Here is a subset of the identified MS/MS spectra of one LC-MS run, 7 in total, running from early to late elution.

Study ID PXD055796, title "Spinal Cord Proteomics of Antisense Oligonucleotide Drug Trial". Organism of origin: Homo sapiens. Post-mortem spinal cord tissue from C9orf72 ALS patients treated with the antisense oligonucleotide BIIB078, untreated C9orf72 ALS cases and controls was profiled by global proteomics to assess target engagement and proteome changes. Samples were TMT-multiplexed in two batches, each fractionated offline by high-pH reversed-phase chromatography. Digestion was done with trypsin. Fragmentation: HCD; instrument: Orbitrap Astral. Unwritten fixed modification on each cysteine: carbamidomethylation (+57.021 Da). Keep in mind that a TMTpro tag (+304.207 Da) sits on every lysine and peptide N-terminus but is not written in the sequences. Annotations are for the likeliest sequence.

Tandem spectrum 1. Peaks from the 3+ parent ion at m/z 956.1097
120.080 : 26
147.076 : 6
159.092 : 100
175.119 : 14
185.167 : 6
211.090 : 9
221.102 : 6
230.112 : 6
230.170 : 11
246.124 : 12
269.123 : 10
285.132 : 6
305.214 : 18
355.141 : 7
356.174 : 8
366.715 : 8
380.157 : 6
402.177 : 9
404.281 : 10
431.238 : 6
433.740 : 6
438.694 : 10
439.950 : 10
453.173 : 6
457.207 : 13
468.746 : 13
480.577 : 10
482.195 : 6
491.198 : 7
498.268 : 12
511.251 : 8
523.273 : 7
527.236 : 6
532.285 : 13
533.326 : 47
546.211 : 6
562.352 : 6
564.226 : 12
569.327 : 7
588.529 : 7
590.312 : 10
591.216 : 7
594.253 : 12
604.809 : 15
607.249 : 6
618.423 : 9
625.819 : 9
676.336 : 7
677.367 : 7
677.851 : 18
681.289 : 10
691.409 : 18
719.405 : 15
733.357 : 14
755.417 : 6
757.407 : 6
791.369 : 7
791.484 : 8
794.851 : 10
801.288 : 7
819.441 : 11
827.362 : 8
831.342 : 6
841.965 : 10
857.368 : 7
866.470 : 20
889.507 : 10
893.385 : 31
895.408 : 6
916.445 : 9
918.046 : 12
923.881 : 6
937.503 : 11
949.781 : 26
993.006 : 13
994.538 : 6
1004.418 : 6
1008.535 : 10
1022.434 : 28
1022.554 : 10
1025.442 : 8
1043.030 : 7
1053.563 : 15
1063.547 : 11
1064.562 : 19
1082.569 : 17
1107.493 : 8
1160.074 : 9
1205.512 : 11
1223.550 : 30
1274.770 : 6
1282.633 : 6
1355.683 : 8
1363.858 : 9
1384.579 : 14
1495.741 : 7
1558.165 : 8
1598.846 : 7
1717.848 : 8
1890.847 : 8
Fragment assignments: y1 = 175.12 | y3 = 431.24 | y4 = 532.29 | y6 = 676.34 | y7 = 733.36 | y8 = 893.39 | y9 = 1022.43 | b1 = 404.28 | b2 = 533.33 | b3 = 719.41 | b4 = 866.47 | b5 = 937.50 | b6 = 994.54 | y9-H2O = 1004.42 | y11-NH3 = 1205.51 | b7-H2O = 1063.55 | a3 = 691.41 | int WSQ = 402.18 | imm(F) = 120.08 | imm(W) = 159.09 | tag ion = 305.21
Hits:
- VEWFAGSWSQCSIECGSGTQQR as its M+2 isotope (confidence 99%)

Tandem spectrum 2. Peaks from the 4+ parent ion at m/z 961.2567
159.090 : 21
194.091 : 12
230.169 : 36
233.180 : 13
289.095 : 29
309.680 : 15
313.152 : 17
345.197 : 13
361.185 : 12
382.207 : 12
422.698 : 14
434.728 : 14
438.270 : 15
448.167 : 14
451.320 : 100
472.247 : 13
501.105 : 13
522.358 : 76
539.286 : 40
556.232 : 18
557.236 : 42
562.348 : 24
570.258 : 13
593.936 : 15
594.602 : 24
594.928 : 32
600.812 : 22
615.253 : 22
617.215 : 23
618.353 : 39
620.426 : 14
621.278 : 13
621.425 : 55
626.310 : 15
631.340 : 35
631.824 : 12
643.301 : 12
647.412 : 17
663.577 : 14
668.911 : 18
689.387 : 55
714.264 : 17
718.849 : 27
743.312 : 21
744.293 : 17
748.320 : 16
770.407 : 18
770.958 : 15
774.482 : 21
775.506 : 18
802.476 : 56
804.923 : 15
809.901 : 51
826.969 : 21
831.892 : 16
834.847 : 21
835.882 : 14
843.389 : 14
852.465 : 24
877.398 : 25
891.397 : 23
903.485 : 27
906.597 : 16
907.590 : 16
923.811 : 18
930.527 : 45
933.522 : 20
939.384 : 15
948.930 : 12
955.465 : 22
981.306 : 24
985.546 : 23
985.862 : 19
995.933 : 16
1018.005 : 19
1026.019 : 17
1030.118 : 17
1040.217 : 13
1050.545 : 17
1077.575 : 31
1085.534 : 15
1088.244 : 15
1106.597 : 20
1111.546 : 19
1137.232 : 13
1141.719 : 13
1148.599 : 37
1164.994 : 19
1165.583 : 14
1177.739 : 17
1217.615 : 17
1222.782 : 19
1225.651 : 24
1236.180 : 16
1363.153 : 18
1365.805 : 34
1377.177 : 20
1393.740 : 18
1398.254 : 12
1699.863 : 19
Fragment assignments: y1 = 451.32 | y2 = 522.36 | y3 = 621.43 | y6 = 906.60 | y9 = 1177.74 | b3 = 618.35 | b4 = 689.39 | b5 = 802.48 | b6 = 930.53 | b7 = 1077.58 | b8 = 1148.60 | a5 = 774.48 | int PGCTQA = 615.25
Hits:
- ANQAIQM[+15.9949]ACQSLGEPGCTQAQVLSAATIVAK as its M+1 isotope (confidence 90%)

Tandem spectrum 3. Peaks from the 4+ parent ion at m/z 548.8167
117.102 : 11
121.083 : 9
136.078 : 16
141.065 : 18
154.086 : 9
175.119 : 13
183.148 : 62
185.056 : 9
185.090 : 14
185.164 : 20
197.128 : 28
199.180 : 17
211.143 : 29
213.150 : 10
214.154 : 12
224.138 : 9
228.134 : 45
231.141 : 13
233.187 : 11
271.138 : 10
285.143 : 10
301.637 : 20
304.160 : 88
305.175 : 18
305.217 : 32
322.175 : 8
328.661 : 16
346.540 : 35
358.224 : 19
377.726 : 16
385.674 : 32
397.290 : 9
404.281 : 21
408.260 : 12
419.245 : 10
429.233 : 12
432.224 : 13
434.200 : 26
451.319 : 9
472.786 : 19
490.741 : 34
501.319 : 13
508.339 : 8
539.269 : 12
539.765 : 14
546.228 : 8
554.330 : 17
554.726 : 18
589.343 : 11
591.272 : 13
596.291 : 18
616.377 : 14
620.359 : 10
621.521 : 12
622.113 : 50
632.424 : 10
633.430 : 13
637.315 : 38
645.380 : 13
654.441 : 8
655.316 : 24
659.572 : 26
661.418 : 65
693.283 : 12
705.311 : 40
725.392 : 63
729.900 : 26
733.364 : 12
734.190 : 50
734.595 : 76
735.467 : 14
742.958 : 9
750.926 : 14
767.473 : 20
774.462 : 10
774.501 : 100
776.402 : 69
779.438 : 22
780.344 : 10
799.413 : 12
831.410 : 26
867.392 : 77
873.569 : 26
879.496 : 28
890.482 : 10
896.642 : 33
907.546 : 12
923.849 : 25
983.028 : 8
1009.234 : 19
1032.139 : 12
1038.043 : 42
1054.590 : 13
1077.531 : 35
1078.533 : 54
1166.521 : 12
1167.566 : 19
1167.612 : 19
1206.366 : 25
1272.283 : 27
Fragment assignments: y1 = 175.12 | y2 = 304.16 | y5 = 655.32 | y6(2+) = 385.67 | y7 = 867.39 | y7(2+) = 434.20 | y8(2+) = 490.74 | y9 = 1077.53 | y9(2+) = 539.27 | b1 = 404.28 | b4 = 661.42 | b5 = 774.50 | b6 = 873.57 | int PDHVDE = 693.28 | y9+i = 1078.53
Hits:
- VSGILVQLPLPDHVDER as its M+1 isotope (confidence 99%)

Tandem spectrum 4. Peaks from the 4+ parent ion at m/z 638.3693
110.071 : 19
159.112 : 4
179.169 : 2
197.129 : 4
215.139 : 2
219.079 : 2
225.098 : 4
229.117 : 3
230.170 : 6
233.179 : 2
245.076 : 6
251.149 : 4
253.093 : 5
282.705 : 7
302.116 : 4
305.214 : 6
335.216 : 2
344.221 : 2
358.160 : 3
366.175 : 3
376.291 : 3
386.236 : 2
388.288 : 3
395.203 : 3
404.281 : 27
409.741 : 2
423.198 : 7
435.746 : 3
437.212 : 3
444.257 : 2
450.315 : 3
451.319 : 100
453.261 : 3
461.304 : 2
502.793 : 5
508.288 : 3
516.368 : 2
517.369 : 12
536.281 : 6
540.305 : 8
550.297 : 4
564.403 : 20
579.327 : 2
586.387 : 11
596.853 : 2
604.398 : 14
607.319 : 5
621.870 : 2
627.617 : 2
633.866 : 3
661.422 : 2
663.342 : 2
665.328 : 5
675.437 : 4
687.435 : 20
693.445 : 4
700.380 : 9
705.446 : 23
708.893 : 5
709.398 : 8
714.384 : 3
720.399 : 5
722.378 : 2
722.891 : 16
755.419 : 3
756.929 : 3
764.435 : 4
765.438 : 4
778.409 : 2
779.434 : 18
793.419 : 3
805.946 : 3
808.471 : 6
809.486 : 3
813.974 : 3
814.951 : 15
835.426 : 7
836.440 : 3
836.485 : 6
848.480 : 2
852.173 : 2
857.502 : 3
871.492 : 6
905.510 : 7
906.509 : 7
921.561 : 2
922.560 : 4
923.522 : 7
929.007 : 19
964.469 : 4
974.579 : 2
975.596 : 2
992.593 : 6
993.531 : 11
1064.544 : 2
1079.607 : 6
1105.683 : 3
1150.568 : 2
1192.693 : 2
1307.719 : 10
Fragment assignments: y1 = 451.32 | y2 = 564.40 | y2(2+) = 282.71 | y3 = 693.45 | y4 = 808.47 | y5 = 921.56 | y6 = 992.59 | y7 = 1105.68 | y8(2+) = 621.87 | y9(3+) = 453.26 | y11(2+) = 764.44 | y12(2+) = 813.97 | b1 = 404.28 | b2 = 517.37 | b3 = 604.40 | b4 = 705.45 | b5 = 836.49 | b6 = 923.52 | b8 = 1079.61 | b9 = 1192.69 | b10 = 1307.72 | b11(2+) = 722.89 | b12(2+) = 779.43 | b13(2+) = 814.95 | b14(2+) = 871.49 | b15(2+) = 929.01 | b16(2+) = 993.53 | y3-H2O = 675.44 | y6-H2O = 974.58 | y13-H2O(2+) = 848.48 | b3-H2O = 586.39 | b4-H2O = 687.44 | b6-H2O = 905.51 | b13-H2O(2+) = 805.95 | a1 = 376.29 | precursor-NH3(4+) = 633.87 | int MS = 219.08 | int DH-CO = 225.10 | int ID = 229.12 | int DE = 245.08 | int HL = 251.15 | int DH = 253.09 | int LDE = 358.16 | int IDH = 366.18 | int GIDH = 423.20 | int DHLA = 437.21 | imm(H) = 110.07 | tag ion = 305.21 | b6-H2O+i = 906.51 | y5+i = 922.56
Hits:
- VISTMSVGIDHLALDEIK as its M+1 isotope (confidence 99%)

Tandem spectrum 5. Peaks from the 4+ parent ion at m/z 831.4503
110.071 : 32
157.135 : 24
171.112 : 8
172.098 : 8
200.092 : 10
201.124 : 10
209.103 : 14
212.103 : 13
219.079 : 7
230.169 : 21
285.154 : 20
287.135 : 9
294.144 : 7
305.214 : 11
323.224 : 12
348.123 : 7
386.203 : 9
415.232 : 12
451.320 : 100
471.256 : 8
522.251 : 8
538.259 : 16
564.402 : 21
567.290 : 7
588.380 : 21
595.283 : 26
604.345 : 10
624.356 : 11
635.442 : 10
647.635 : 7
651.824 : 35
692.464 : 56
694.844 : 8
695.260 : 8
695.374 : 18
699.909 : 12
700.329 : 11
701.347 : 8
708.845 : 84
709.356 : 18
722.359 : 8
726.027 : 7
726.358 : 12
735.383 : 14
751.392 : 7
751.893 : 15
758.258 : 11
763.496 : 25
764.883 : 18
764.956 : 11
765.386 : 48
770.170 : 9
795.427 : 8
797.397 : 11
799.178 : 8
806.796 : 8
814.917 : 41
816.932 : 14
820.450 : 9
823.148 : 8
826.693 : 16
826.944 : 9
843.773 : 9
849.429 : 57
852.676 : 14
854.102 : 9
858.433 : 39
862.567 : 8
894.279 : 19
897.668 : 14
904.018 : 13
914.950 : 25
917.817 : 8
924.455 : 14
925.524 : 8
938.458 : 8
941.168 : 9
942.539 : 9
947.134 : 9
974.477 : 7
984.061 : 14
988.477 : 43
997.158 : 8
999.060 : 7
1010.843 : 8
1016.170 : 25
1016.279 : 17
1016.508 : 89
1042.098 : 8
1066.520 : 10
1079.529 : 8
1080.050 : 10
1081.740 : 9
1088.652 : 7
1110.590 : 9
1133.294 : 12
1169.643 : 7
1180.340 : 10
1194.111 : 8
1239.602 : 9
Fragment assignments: y1 = 451.32 | y2 = 564.40 | y3 = 635.44 | y4 = 692.46 | y5 = 763.50 | y6 = 862.57 | b3 = 695.37 | b5 = 938.46 | b6(2+) = 538.26 | b7(2+) = 595.28 | b8(2+) = 651.82 | b9(2+) = 708.85 | b10(2+) = 765.39 | b11(2+) = 814.92 | b12(2+) = 858.43 | b14(2+) = 988.48 | b9-NH3(2+) = 700.33 | b12-H2O(2+) = 849.43 | b13-H2O(2+) = 914.95 | b16-H2O(2+) = 1079.53 | precursor-H2O(4+) = 826.69 | precursor-NH3(4+) = 826.94 | int AV = 171.11 | int VT = 201.12 | int SM = 219.08 | int VNA = 285.15 | int SME = 348.12 | int TVNA = 386.20 | imm(H) = 110.07 | tag ion = 305.21
Hits:
- QFDQDHNINLVSMEVTVNAVAGALK as its M+1 isotope (confidence 99%)

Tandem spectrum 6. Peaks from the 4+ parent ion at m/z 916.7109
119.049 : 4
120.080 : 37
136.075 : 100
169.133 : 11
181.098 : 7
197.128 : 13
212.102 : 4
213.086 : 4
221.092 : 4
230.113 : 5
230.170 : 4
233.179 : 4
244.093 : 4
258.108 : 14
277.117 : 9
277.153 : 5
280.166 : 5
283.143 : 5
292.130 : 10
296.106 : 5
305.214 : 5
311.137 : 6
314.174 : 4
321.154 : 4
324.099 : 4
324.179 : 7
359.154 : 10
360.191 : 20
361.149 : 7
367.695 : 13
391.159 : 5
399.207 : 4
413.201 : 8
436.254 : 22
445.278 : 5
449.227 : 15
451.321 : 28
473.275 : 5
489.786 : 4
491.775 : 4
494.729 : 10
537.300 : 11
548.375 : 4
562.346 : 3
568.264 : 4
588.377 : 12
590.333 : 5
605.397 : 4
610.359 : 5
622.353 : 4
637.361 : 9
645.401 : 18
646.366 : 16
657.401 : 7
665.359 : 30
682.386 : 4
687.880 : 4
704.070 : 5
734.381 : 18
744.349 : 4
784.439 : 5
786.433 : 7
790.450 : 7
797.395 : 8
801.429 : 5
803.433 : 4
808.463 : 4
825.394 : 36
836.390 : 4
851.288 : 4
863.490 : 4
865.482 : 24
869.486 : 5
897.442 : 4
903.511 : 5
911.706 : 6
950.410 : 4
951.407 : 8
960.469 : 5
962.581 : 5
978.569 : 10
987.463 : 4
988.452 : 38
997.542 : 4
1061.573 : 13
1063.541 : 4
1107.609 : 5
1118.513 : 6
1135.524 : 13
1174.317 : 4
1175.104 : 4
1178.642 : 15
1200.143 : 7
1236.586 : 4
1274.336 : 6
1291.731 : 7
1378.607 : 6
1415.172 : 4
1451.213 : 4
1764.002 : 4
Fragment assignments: y1 = 451.32 | y2 = 588.38 | y3 = 645.40 | y4 = 808.46 | y5 = 865.48 | y6 = 978.57 | y6(2+) = 489.79 | y7 = 1107.61 | y8 = 1178.64 | y9 = 1291.73 | y9(2+) = 646.37 | y11(2+) = 784.44 | y13 = 1764.00 | y14(3+) = 622.35 | y15(2+) = 997.54 | y16(2+) = 1061.57 | y19(2+) = 1200.14 | b1 = 436.25 | b2 = 537.30 | b3 = 665.36 | b4 = 825.39 | b5 = 988.45 | b6 = 1135.52 | b9 = 1378.61 | y4-H2O = 790.45 | a3 = 637.36 | a4 = 797.40 | int PV-CO = 169.13 | int PV = 197.13 | int TQ-H2O = 212.10 | int GY = 221.09 | int TQ = 230.11 | int EGG = 244.09 | int QE = 258.11 | int FE = 277.12 | int YL = 277.15 | int YF-CO = 283.14 | int YQ = 292.13 | int CY-CO = 296.11 | int YF = 311.14 | int CY = 324.10 | int QET = 359.15 | int PVY = 360.19 | int FEGG = 391.16 | int PVYL = 473.28 | imm(F) = 120.08 | imm(Y) = 136.08 | tag ion = 305.21
Hits:
- MTQCYFEGGYQETPVYLLAELGYGHK as its M+1 isotope (confidence 99%)

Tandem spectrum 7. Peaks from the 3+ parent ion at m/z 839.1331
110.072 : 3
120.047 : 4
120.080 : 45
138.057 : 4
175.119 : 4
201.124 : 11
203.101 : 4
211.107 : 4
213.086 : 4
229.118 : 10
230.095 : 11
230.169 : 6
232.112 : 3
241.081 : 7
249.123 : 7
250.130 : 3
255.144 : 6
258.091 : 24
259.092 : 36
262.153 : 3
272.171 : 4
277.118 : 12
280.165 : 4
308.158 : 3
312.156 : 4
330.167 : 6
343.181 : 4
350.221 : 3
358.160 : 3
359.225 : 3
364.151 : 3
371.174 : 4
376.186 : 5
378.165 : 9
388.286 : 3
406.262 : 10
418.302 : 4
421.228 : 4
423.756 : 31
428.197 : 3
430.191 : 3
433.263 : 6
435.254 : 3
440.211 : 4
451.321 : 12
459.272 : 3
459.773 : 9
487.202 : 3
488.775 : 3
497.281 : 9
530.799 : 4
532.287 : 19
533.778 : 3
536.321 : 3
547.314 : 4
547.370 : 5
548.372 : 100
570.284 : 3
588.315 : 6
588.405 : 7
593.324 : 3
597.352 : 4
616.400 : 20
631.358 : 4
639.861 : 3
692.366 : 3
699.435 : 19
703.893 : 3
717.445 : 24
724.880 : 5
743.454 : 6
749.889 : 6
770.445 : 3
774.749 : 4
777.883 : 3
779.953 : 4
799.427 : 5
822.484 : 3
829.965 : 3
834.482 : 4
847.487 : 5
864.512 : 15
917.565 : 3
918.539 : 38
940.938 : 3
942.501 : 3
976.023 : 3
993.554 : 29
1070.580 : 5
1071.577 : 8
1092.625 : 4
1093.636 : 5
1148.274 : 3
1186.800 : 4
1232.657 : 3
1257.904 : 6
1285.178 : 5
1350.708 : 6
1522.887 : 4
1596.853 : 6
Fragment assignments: y1 = 451.32 | y2 = 548.37 | y5 = 918.54 | y5(2+) = 459.77 | b1 = 406.26 | b3 = 616.40 | b4 = 717.45 | b5 = 864.51 | b6 = 993.55 | b7 = 1092.63 | b9 = 1350.71 | b11 = 1596.85 | b4-H2O = 699.44 | a3 = 588.41 | int EV-CO = 201.12 | int EV-H2O = 211.11 | int EV = 229.12 | int PC-CO = 230.10 | int EE-H2O = 241.08 | int TF = 249.12 | int PC = 258.09 | int EE = 259.09 | int FE = 277.12 | int EVE = 358.16 | int PCI = 371.17 | int FEV = 376.19 | int TFE = 378.17 | int EVEE = 487.20 | imm(F) = 120.08 | b7+i = 1093.64
Hits:
- TPITFEVEEFVPCIPK as its M+1 isotope (confidence 99%)